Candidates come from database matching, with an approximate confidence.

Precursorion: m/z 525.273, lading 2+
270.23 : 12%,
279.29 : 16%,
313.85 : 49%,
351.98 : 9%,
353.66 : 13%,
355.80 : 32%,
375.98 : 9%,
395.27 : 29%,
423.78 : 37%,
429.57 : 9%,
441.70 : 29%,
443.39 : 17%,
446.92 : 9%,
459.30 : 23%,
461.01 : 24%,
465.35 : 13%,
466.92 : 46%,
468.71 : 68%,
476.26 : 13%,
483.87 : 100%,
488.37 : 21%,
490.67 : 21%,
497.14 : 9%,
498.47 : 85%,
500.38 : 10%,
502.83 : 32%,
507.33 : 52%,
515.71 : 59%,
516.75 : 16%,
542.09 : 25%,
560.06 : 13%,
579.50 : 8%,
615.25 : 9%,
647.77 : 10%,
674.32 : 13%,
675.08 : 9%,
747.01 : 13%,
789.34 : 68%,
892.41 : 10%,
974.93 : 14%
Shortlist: {"LFDGGEQKR": "good, 95%"}
PTMs: none
Chemical formula: C45H72N14O15
Bonds covered: 4 of 8
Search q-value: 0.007
Observed mass: 1048.531 Da
Order taken from the database: E6-R9
Matched peaks: 375.98 is b_3+; 395.27 is y_7++; 468.71 is y_8++; 560.06 is y_4+; 674.32 is y_6+; 789.34 is y_7+

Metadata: Proteolytic enzyme: trypsin. Instrument = LTQ Orbitrap; fragmentation = CID. MS2 resolution: low (0.5 m/z tolerance).